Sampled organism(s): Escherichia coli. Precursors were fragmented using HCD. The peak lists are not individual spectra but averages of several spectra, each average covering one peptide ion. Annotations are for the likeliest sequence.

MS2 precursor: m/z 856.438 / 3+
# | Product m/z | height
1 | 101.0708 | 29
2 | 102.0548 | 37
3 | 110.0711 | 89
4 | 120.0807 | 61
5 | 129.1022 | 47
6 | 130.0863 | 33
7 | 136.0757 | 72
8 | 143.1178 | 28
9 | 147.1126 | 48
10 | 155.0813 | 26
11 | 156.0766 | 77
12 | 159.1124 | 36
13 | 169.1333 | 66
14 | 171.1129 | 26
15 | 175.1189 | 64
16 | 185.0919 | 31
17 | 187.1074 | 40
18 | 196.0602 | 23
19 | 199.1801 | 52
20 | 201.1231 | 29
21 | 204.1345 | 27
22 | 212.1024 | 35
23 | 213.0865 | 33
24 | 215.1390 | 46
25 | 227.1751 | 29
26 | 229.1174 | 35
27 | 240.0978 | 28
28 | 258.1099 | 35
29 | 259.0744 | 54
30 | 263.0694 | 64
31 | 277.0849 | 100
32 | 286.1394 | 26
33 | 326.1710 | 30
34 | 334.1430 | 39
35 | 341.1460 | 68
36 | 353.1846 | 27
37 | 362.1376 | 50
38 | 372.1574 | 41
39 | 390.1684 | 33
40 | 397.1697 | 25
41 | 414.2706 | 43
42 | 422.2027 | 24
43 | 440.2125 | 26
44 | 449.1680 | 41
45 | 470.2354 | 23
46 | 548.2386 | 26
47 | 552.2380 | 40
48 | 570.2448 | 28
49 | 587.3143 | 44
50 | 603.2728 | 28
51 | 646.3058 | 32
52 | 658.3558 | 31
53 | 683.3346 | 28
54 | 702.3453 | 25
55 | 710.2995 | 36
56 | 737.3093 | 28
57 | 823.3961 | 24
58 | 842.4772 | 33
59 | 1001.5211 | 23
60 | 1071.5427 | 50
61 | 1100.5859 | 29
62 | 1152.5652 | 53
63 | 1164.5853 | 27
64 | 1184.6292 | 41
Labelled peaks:
mz,ion
156.08,y1 +H
470.24,y4 +QSV
1152.57,y12
258.11,b2 +EQ
240.10,b2-H2O
353.18,b3-H2O
440.21,b4-H2O
603.27,b5-H2O
702.35,b6-H2O
102.05,a1
212.10,PGG internal
326.17,EVP internal
341.15,PGGE internal
101.07,immonium Q
110.07,immonium H
136.08,immonium Y
Match: EQLSYVIGTEVPVPGGEASAIQSVH
Reliability: 60%
Alternatives: none close